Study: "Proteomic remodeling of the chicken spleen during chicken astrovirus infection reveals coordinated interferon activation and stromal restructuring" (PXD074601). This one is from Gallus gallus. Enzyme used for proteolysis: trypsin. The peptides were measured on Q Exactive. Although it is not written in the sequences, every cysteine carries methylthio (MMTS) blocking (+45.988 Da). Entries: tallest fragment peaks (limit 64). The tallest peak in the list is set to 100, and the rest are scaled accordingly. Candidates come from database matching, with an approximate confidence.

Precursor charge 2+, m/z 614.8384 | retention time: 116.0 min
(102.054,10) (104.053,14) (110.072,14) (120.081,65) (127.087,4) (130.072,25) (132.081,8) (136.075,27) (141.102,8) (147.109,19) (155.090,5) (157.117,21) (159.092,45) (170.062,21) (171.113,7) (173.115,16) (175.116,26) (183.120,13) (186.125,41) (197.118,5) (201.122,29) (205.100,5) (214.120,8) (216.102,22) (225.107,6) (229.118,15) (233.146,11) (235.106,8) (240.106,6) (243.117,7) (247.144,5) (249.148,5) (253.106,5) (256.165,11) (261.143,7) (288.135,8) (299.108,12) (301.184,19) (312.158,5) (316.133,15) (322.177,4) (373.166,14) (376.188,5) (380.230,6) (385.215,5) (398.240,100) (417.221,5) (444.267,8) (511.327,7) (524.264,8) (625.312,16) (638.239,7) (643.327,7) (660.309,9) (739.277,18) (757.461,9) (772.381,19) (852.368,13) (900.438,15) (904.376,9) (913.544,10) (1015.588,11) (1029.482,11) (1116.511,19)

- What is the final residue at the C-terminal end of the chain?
  Lysine, i.e. K.

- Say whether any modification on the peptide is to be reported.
  Negative.

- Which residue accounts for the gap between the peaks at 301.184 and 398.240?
  Gap 97.056: proline (P), residue mass 97.053.

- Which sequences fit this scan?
  WEGVVFLPPGK - 99%

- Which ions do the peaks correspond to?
  398.240	y4
120.081	Imm-F
159.092	Imm-W
186.125	y2-H2O
301.184	y3
316.133	b2
256.165	y5++
102.054	Imm-E
913.544	y9
757.461	y7
288.135	a2
511.327	y5
380.230	y4-H2O